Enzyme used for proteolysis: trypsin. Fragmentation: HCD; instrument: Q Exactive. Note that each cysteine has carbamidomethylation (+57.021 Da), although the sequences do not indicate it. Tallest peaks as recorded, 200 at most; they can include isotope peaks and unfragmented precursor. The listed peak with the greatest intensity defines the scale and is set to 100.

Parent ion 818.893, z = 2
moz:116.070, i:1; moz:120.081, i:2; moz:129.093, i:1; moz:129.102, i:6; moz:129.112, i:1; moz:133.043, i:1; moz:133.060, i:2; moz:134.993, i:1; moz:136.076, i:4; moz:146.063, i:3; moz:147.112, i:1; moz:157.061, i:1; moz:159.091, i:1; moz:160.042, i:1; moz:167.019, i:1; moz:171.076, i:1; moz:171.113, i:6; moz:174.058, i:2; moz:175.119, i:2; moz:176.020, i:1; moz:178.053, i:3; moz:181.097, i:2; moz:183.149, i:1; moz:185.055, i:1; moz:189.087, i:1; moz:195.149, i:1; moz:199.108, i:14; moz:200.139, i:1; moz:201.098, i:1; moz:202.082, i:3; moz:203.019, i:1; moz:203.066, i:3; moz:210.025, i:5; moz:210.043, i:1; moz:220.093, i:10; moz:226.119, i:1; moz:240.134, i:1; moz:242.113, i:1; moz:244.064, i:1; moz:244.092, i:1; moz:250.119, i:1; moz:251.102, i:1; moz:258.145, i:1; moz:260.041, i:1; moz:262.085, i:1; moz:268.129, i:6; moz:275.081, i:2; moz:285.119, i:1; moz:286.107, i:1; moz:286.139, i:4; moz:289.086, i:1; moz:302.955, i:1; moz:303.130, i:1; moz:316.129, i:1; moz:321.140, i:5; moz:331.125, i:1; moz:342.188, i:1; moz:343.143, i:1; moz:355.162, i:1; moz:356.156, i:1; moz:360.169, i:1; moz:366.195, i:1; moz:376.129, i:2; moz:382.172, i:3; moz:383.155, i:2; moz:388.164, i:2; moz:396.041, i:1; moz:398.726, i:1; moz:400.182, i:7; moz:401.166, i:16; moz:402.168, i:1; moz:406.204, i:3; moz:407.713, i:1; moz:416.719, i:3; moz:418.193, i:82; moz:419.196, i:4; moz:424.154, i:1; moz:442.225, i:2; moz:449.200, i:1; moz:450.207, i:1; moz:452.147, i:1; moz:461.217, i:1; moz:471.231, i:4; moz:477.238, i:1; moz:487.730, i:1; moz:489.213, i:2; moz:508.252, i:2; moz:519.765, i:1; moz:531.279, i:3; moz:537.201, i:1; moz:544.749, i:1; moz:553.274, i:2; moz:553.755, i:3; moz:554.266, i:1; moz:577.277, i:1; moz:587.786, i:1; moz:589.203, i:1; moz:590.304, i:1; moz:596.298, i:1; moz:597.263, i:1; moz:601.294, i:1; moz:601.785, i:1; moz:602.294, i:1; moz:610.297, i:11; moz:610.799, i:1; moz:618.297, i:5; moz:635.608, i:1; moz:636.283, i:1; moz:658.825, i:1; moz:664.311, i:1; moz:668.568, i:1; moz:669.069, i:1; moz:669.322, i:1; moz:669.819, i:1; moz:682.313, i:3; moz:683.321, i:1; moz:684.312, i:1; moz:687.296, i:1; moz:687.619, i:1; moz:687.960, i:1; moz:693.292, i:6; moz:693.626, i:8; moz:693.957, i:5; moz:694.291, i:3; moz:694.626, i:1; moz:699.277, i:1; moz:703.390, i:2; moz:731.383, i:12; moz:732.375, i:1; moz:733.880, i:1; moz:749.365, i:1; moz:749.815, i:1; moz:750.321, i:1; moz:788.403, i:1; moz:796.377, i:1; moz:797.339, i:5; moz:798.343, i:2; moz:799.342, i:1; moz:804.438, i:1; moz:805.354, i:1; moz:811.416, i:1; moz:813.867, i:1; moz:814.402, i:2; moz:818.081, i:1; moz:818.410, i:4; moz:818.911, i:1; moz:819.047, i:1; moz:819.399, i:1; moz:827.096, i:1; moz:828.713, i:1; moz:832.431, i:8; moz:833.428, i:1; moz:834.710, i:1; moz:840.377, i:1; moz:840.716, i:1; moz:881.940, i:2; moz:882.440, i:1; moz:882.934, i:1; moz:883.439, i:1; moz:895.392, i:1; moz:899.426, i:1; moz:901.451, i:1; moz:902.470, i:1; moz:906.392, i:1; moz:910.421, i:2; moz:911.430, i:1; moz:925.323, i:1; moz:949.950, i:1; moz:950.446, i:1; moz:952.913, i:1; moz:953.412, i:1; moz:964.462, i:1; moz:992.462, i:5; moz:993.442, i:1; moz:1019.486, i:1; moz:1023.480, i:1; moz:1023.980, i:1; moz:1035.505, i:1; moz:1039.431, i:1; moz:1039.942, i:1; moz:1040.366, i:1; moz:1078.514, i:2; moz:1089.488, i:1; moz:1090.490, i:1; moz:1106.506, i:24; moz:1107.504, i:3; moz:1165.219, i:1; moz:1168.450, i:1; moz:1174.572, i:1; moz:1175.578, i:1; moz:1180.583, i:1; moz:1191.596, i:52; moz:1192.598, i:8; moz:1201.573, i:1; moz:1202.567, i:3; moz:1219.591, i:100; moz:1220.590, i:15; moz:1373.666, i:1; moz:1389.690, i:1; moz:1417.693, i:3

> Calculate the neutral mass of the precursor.
M = (m/z − 1.00728) × 2 = 1635.771 Da.

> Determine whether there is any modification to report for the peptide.
No reportable modification.

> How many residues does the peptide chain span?
The peptide has 14 residues.

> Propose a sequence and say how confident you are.
1. RNAEFLTCNIPTSN, 0.99

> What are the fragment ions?
b10 (1219.591); y4 (418.193); a10 (1191.596); b9 (1106.506); y4-NH3 (401.166); b10 13C (1220.590); internal PT (199.108); b6 (731.383); b10^2 (610.297); y2 (220.093); b7 (832.431); a10 13C (1192.598); y4-H2O (400.182); internal PTS-H2O (268.129); internal PT-CO (171.113); b5 (618.297); b8 (992.462); y3 (321.140); internal PTS (286.139); b4 (471.231); y4 13C (419.196); b9 13C (1107.504); y2-NH3 (203.066); y5 (531.279); y2-H2O (202.082); b12 (1417.693); b7^2 (416.719); b9^2 (553.755); b10-NH3 (1202.567); internal PT-H2O (181.097); a6 (703.390); internal LTCN (489.213); Imm-F (120.081); y1 (133.060); internal TCN (376.129); a9 (1078.514); internal CN (275.081); internal CNI (388.164); b10^2 13C (610.799); b9-H2O^2 (544.749); b10-H2O (1201.573); internal TS (189.087); y3-H2O (303.130); b11^2 (658.825); b8-H2O^2 (487.730); b7 13C (833.428); y9 (1019.486); y7 (805.354); a5 (590.304); a8 (964.462); b3 (342.188); b7-H2O^2 (407.713); y8 (906.392); a7 (804.438); Imm-C(cam) (133.043); internal TS-H2O (171.076); b10-H2O^2 (601.294); b10-NH3^2 (601.785); a12 (1389.690); y4-NH3 13C (402.168); internal TC (262.085); a1 (129.112)

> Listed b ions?
b3, b4, b5, b6, b7, b8, b9, b10, b11 and b12.

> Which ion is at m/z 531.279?
m/z 531.279 is due to y5, that is, the last 5 residues (IPTSN), charge 1+.

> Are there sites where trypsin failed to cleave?
1 found, after R1.